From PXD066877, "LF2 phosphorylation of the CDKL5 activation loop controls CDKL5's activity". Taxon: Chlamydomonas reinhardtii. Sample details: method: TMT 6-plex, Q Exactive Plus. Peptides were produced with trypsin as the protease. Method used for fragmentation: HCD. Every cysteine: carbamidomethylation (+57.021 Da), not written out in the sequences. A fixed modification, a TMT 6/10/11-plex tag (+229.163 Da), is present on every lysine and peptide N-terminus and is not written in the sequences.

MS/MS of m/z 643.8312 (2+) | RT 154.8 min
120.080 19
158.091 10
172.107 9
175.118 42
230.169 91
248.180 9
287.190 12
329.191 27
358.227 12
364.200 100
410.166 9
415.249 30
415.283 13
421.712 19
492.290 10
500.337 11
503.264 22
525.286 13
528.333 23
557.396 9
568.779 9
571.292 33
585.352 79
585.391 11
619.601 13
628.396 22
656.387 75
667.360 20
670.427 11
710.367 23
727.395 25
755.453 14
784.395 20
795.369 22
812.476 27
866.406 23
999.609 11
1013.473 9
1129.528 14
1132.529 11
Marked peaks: {"y1": 175.118, "y4": 492.290, "y6": 784.395, "b1": 287.190, "b3": 503.264, "b5": 795.369, "b6": 866.406, "b7": 1013.473, "y1-NH3": 158.091, "imm. F": 120.080, "tag ion": 230.169}
Putative peptide: GTDYEAFVR
Estimated probability: 0.99
Could also be: none close
Theoretical neutral mass: 1285.6506 Da
Share of listed intensity explained: 29%
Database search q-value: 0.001
Residues the ladder does not order: T2-D3, Y4-E5